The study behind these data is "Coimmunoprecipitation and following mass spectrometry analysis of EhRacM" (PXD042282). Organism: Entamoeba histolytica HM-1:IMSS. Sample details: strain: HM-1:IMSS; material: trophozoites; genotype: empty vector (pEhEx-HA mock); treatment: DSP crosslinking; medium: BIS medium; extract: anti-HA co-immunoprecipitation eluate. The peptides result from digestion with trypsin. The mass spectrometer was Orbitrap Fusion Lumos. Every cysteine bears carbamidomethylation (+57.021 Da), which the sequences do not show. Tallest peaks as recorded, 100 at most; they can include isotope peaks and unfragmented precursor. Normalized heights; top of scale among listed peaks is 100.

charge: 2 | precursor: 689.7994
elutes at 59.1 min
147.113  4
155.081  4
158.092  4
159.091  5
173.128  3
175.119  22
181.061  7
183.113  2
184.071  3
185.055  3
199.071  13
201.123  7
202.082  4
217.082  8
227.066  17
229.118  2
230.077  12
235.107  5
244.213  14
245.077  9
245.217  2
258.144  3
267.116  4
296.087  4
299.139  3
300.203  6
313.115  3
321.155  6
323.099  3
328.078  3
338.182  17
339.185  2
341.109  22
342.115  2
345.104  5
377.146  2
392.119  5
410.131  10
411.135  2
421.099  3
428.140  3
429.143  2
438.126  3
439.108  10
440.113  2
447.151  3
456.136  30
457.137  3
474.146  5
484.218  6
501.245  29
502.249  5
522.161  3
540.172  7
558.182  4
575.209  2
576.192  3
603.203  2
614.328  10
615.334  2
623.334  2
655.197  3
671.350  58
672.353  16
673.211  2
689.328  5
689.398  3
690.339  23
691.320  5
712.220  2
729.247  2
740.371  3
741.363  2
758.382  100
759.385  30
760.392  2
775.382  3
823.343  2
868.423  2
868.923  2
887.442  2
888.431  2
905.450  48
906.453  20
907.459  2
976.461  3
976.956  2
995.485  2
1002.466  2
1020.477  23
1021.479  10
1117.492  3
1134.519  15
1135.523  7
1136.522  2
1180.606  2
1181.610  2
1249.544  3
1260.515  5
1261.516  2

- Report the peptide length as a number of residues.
  Residues: 11.

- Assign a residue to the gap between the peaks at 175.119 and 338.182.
  A residue mass of 163.063, that of tyrosine (Y), matches the observed gap of 163.063.

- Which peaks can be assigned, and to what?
  175.12: y1 +R, 338.18: y2 +Y, 501.25: y3 +Y, 614.33: y4 +L, 671.35: y5 +G, 758.38: y6 +S, 905.45: y7 +F, 1020.48: y8 +D, 1134.52: y9 +N, 1249.54: y10 +D, 245.08: b2 +ED, 474.15: b4 +ND, 158.09: y1-NH3, 321.16: y2-NH3, 484.22: y3-NH3, 740.37: y6-H2O, 887.44: y7-H2O, 888.43: y7-NH3, 1002.47: y8-H2O, 1117.49: y9-NH3, 227.07: b2-H2O, 341.11: b3-H2O, 456.14: b4-H2O, 603.20: b5-H2O, 217.08: a2, 202.08: int. DN-CO, 230.08: int. DN, 235.11: int. FS, 258.14: int. SGL, 345.10: int. DND, 377.15: int. NDF, 339.19: y2 iso1, 342.12: b3-H2O iso1, 457.14: b4-H2O iso1, 502.25: y3 iso1, 615.33: y4 iso1, 672.35: y5 iso1, 759.39: y6 iso1, 760.39: y6 iso2, 906.45: y7 iso1, 907.46: y7 iso2, 1021.48: y8 iso1, 1135.52: y9 iso1, 1136.52: y9 iso2

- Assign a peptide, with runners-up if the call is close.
  EDNDFSGLYYR
Chance of being right: 99%